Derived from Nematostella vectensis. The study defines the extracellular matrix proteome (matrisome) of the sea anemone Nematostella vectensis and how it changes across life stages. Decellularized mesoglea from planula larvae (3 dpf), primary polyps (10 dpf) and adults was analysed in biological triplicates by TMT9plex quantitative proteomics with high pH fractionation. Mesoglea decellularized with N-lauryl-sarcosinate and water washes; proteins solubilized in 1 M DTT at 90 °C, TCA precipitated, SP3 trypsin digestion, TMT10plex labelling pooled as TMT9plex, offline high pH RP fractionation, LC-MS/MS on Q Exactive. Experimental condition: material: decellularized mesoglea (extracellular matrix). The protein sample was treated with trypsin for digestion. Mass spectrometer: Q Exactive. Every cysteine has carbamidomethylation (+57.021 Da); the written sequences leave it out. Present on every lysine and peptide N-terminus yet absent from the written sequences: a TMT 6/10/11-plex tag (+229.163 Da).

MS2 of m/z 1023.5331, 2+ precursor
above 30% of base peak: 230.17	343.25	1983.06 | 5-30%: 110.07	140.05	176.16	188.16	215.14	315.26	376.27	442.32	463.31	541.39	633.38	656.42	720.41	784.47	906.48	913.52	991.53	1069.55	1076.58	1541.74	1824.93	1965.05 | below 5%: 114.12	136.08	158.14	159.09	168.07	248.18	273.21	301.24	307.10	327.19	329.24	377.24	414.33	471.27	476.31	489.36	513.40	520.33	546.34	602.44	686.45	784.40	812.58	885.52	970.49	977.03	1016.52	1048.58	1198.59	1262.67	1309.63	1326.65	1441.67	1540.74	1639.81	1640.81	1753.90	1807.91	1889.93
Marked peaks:
m/z 376.27: y1 +K
m/z 463.31: y2 +S
m/z 784.40: y5 +SSM(+15.99)
m/z 970.49: y6 +W
m/z 343.25: b1 +L
m/z 442.32: b2 +V
m/z 541.39: b3 +V
m/z 656.42: b4 +D
m/z 784.47: b5 +Q
m/z 913.52: b6 +E
m/z 1076.58: b7 +Y
m/z 1262.67: b8 +W
m/z 546.34: y3-CH4SO
m/z 633.38: y4-CH4SO
m/z 720.41: y5-CH4SO
m/z 906.48: y6-CH4SO
m/z 1069.55: y7-CH4SO
m/z 1198.59: y8-CH4SO
m/z 1326.65: y9-CH4SO
m/z 1441.67: y10-CH4SO
m/z 1540.74: y11-CH4SO
m/z 1639.81: y12-CH4SO
m/z 315.26: a1
m/z 414.33: a2
m/z 513.40: a3
m/z 885.52: a6
m/z 1048.58: a7
m/z 991.53: p-CH4SO 2+
m/z 136.08: Imm-Y
m/z 159.09: Imm-W
m/z 230.17: tag ion
Possible sequences:
#1 LVVDQEYWSSM(+15.99)SK (0.99)
Modifications: oxidation on M11
Elemental formula: C86[13C]8H146N18[15N]2O28S
Monoisotopic mass: 2045.0545 Da
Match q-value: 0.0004
Observed mass: 2045.052 Da
Stretches of unproven order: S9-M11